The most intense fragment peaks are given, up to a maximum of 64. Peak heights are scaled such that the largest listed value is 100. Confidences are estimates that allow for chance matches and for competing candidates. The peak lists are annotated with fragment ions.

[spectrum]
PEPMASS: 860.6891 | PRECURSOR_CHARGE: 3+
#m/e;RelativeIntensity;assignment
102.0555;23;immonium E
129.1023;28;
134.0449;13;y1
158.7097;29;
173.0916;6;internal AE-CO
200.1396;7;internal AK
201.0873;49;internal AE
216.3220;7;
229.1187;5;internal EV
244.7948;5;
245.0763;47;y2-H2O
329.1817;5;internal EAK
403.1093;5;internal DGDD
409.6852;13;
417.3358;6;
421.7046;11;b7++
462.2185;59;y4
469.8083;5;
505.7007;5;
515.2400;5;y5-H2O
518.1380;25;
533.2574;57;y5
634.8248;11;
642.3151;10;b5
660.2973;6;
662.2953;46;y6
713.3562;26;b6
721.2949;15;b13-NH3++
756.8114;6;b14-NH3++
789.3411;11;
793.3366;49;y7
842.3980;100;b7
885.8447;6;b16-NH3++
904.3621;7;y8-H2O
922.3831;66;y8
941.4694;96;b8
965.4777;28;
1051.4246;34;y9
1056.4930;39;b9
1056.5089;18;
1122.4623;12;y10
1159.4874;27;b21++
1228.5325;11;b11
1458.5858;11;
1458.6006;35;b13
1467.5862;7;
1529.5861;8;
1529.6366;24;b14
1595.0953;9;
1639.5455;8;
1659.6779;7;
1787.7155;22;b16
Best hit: LERENAEVDGDDDAEEMEAKAED (0.99)
Chemical formula: C101H158N28O49S | Error: +0.1 ppm | Share of listed intensity explained: 79% | Backbone bonds with an ion: 15 of 22 | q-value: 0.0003 | Neutral mass: 2579.045 Da

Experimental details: The sample under study is from Homo sapiens. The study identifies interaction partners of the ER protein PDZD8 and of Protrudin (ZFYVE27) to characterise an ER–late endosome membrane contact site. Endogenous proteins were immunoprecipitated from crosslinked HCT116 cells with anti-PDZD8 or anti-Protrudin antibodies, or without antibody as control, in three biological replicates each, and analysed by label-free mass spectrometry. Conditions of this sample: strain: HCT116; material: cells; treatment: DSP crosslinking; extract: immunoprecipitation, on-bead tryptic digest. Digestion of the proteins employed trypsin. Mass spectrometer: Q Exactive Plus. The peak lists were processed by MaxQuant, which moves fragments of known charge to their 1+ m/z.